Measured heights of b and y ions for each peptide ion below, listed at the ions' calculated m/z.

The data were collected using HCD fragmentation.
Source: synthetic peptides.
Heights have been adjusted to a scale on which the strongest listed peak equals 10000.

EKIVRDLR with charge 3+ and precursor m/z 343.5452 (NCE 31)
MZ=175.119 | ab=1400 | ion=y1
MZ=280.169 | ab=1500 | ion=y4(2+)
MZ=288.203 | ab=8501 | ion=y2
MZ=329.703 | ab=5200 | ion=y5(2+)
MZ=386.245 | ab=10000 | ion=y6(2+)
MZ=403.230 | ab=800 | ion=y3
MZ=450.293 | ab=1000 | ion=y7(2+)

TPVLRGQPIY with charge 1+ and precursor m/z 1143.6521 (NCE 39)
MZ=182.081 | ab=300 | ion=y1
MZ=199.108 | ab=4900 | ion=b2
MZ=295.165 | ab=1600 | ion=y2
MZ=298.176 | ab=10000 | ion=b3
MZ=392.218 | ab=2700 | ion=y3
MZ=411.260 | ab=2900 | ion=b4
MZ=567.361 | ab=1801 | ion=b5
MZ=624.383 | ab=4099 | ion=b6
MZ=733.399 | ab=1000 | ion=y6
MZ=752.441 | ab=700 | ion=b7
MZ=846.483 | ab=400 | ion=y7
MZ=945.552 | ab=400 | ion=y8
MZ=962.578 | ab=500 | ion=b9
MZ=1042.604 | ab=1400 | ion=y9

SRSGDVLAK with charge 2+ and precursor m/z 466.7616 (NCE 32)
MZ=147.113 | ab=5801 | ion=y1
MZ=218.150 | ab=5498 | ion=y2
MZ=244.140 | ab=300 | ion=b2
MZ=301.648 | ab=400 | ion=b6(2+)
MZ=331.234 | ab=800 | ion=y3
MZ=358.190 | ab=300 | ion=b7(2+)
MZ=430.302 | ab=1600 | ion=y4
MZ=503.221 | ab=8501 | ion=b5
MZ=602.289 | ab=10000 | ion=b6
MZ=689.383 | ab=800 | ion=y7
MZ=715.373 | ab=8398 | ion=b7
MZ=786.410 | ab=4700 | ion=b8

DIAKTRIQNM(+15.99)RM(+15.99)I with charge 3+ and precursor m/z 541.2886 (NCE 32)
MZ=229.118 | ab=3230 | ion=b2
MZ=300.155 | ab=461 | ion=b3
MZ=547.284 | ab=308 | ion=y8(2+)
MZ=597.808 | ab=2307 | ion=y9(2+)
MZ=661.855 | ab=3384 | ion=y10(2+)
MZ=697.374 | ab=10000 | ion=y11(2+)

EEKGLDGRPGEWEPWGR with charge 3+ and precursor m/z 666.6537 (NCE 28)
MZ=175.119 | ab=408 | ion=y1
MZ=232.140 | ab=102 | ion=y2
MZ=258.140 | ab=306 | ion=y4(2+)
MZ=259.092 | ab=306 | ion=b2
MZ=418.220 | ab=102 | ion=y3
MZ=443.225 | ab=102 | ion=b8(2+)
MZ=444.209 | ab=204 | ion=b4
MZ=515.273 | ab=1938 | ion=y4
MZ=557.259 | ab=306 | ion=y9(2+)
MZ=635.310 | ab=204 | ion=y10(2+)
MZ=644.315 | ab=306 | ion=y5
MZ=663.821 | ab=6631 | ion=y11(2+)
MZ=672.320 | ab=510 | ion=b6
MZ=721.334 | ab=3164 | ion=y12(2+)
MZ=742.344 | ab=204 | ion=b13(2+)
MZ=777.876 | ab=1735 | ion=y13(2+)
MZ=806.387 | ab=10000 | ion=y14(2+)
MZ=830.394 | ab=510 | ion=y6
MZ=870.434 | ab=1837 | ion=y15(2+)
MZ=912.421 | ab=102 | ion=b16(2+)
MZ=934.956 | ab=102 | ion=y16(2+)
MZ=1113.511 | ab=510 | ion=y9

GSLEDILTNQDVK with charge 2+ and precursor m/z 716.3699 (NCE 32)
MZ=145.061 | ab=300 | ion=b2
MZ=147.113 | ab=1300 | ion=y1
MZ=246.181 | ab=1500 | ion=y2
MZ=258.145 | ab=1400 | ion=b3
MZ=361.208 | ab=1300 | ion=y3
MZ=387.187 | ab=1000 | ion=b4
MZ=489.267 | ab=1200 | ion=y4
MZ=502.214 | ab=1700 | ion=b5
MZ=603.310 | ab=3101 | ion=y5
MZ=615.298 | ab=1400 | ion=b6
MZ=704.357 | ab=8599 | ion=y6
MZ=728.383 | ab=300 | ion=b7
MZ=817.441 | ab=10000 | ion=y7
MZ=930.525 | ab=3000 | ion=y8
MZ=1045.552 | ab=5498 | ion=y9
MZ=1174.595 | ab=2700 | ion=y10
MZ=1287.679 | ab=100 | ion=y11

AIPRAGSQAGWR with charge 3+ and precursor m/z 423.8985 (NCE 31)
MZ=175.119 | ab=400 | ion=y1
MZ=185.128 | ab=500 | ion=b2
MZ=361.198 | ab=100 | ion=y2
MZ=418.220 | ab=600 | ion=y3
MZ=489.257 | ab=500 | ion=y4
MZ=494.757 | ab=200 | ion=y9(2+)
MZ=543.284 | ab=10000 | ion=y10(2+)
MZ=761.369 | ab=200 | ion=y7
MZ=832.406 | ab=500 | ion=y8

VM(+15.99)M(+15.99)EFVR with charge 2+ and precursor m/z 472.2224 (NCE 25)
MZ=175.119 | ab=1200 | ion=y1
MZ=247.111 | ab=2800 | ion=b2
MZ=274.187 | ab=600 | ion=y2
MZ=349.171 | ab=400 | ion=y5(2+)
MZ=394.146 | ab=400 | ion=b3
MZ=421.256 | ab=1400 | ion=y3
MZ=422.688 | ab=8301 | ion=y6(2+)
MZ=523.189 | ab=300 | ion=b4
MZ=550.298 | ab=2000 | ion=y4
MZ=670.258 | ab=300 | ion=b5
MZ=697.334 | ab=10000 | ion=y5
MZ=769.326 | ab=200 | ion=b6
MZ=844.369 | ab=2500 | ion=y6